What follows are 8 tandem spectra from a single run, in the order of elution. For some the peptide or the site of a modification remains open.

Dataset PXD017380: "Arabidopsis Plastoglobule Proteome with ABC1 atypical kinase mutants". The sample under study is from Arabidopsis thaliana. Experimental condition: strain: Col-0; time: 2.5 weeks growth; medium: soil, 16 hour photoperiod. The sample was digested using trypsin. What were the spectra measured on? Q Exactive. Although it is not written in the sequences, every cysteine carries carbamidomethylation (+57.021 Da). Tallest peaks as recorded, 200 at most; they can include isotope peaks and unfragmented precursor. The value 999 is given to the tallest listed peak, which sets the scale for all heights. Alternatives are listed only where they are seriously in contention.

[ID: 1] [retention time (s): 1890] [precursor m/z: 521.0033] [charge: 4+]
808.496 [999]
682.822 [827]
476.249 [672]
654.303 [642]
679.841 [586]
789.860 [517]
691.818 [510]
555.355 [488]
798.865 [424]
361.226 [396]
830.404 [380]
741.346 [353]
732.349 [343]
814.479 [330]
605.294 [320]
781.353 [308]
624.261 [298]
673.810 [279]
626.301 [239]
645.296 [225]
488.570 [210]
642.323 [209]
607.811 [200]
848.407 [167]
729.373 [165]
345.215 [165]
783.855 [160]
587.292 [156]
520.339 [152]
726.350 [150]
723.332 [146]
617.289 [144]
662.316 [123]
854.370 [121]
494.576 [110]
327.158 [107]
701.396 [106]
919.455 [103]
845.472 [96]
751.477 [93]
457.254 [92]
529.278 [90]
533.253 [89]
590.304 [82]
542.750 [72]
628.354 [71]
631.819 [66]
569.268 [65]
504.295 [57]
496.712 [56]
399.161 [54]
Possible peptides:
  LANSVDVGSLRDPQEDSVR with an aluminium ion in place of three protons (+23.958 Da); the site is not settled	fairly confident, 90%
Peak annotations: 361.226 y3, 476.249 y4, 542.750 y9-NH3++, 587.292 y5-H2O, 605.294 y5, 607.811 y10++, 617.289 b12-H2O++, 624.261 b6, 626.301 b12++, 642.323 y11-H2O++, 679.841 y12++, 723.332 b7, 729.373 y13++, 789.860 y14-H2O++, 798.865 y14++, 830.404 y7, 848.407 y15++

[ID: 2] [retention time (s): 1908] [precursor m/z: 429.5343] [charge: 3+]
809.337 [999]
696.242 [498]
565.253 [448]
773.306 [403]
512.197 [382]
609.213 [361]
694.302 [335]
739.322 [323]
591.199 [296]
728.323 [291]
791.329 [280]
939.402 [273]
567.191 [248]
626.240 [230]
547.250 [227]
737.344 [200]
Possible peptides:
  AYIEALNEDPK and an aluminium ion in place of three protons (+23.958 Da), position not fixed by the fragments	tentative, 40%
Peak annotations: 512.197 y4, 609.213 y5-NH3, 626.240 y5, 739.322 y6, 939.402 y8

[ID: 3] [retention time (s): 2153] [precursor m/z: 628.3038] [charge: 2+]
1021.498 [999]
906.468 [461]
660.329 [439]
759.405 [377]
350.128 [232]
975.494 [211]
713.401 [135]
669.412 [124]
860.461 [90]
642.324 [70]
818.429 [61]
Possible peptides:
  AYDFVS[Formyl]QEIR	doubtful, 35%
Peak annotations: 350.128 b3, 642.324 y5-H2O, 660.329 y5, 759.405 y6, 906.468 y7, 1021.498 y8

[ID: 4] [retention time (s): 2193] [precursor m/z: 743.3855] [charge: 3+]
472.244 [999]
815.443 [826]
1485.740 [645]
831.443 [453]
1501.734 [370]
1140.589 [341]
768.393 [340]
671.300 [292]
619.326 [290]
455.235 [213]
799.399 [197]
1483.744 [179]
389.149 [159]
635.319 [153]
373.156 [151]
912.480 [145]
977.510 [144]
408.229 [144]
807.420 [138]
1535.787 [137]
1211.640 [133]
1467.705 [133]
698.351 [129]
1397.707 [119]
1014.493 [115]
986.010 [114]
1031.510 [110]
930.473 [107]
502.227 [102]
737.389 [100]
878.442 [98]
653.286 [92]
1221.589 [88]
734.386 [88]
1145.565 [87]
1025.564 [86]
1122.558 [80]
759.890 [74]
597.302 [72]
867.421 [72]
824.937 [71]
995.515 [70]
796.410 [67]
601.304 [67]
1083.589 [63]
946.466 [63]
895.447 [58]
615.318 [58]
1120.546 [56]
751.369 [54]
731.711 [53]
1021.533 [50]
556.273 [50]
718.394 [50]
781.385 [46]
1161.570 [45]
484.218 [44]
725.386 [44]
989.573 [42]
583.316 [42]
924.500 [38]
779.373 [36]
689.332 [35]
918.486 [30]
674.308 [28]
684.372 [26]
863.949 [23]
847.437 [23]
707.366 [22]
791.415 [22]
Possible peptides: unassigned

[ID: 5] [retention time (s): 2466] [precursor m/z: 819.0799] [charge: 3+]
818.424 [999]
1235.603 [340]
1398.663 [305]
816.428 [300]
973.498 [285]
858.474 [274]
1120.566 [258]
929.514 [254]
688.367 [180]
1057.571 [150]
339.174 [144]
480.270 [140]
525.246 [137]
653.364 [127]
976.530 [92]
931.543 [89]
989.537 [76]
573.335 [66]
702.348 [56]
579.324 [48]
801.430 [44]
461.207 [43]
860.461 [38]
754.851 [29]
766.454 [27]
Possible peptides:
  GLGKPAEYLQYDFDGLDQNLAK	fairly confident, 90%
Explained intensity: 59% | Cleavage: one end was not made by the enzyme | Residues whose order the peaks leave open: G1-E7, G15-L16, Q18-K22
Peak annotations: 461.207 internal PAEY, 573.335 y5, 653.364 b7, 688.367 y6, 702.348 internal PAEYLQ, 754.851 y13-H2O++, 816.428 b8, 858.474 y8, 929.514 b9, 973.498 y9, 1057.571 b10, 1120.566 y10, 1235.603 y11, 1398.663 y12

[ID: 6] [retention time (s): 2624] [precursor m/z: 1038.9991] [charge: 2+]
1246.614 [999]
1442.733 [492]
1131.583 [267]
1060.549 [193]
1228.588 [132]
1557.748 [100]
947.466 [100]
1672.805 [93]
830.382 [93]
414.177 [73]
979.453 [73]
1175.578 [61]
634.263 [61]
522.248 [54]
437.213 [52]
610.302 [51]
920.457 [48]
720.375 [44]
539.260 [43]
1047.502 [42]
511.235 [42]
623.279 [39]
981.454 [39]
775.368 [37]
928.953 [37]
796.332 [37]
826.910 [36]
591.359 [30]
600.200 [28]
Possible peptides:
  GEDLVCRDIAVSSM[Oxidation]VSGHK at M+1	doubtful, 30%
Peak annotations: 775.368 b14++, 830.382 b7, 947.466 y9, 1131.583 y11, 1228.588 b11, 1246.614 y12

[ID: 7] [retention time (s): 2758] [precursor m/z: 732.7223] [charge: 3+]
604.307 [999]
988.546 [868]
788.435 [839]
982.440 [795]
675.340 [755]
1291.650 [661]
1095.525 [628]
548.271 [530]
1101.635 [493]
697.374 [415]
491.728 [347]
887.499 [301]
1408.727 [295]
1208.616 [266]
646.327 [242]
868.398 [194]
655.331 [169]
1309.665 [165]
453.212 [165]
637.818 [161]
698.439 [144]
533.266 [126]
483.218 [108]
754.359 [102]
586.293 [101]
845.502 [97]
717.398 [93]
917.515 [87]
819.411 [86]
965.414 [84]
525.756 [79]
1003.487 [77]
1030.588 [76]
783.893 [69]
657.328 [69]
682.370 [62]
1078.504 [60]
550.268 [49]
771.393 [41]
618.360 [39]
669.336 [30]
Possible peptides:
  HLSDPFGNNLLTVIAGTAERA	confident, 99%
Explained intensity: 85% | Cleavage: one end was not made by the enzyme | Residues whose order the peaks leave open: H1-D4, F6-G7, G16-A21
Peak annotations: 453.212 b4, 483.218 b9-NH3++, 491.728 b9++, 548.271 b10++, 550.268 b5, 586.293 y6-H2O, 604.307 y6, 646.327 b12-H2O++, 655.331 b12++, 657.328 y7-H2O, 675.340 y7, 754.359 b7, 771.393 y8-NH3, 788.435 y8, 868.398 b8, 887.499 y9, 965.414 b9-NH3, 982.440 b9, 988.546 y10, 1078.504 b10-NH3, 1095.525 b10, 1101.635 y11, 1208.616 b11, 1291.650 b12-H2O, 1309.665 b12, 1408.727 b13

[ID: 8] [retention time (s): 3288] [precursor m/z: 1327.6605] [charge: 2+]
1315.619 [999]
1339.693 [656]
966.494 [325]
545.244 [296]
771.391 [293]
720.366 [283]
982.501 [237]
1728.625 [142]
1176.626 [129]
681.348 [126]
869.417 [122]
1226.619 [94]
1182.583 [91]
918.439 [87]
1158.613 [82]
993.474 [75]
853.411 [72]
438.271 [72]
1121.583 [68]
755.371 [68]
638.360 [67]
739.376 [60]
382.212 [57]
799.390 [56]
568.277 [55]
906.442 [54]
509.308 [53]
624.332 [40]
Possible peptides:
  IGGGPLGEGLDPLYPGGAFDPLNLAED	tentative, 60%
Peak annotations: 382.212 b5, 438.271 internal PLNL, 509.308 internal PLNLA, 720.366 b9-H2O, 771.391 y7, 966.494 b11, 1158.613 b13-H2O, 1176.626 b13, 1315.619 y13, 1339.693 b14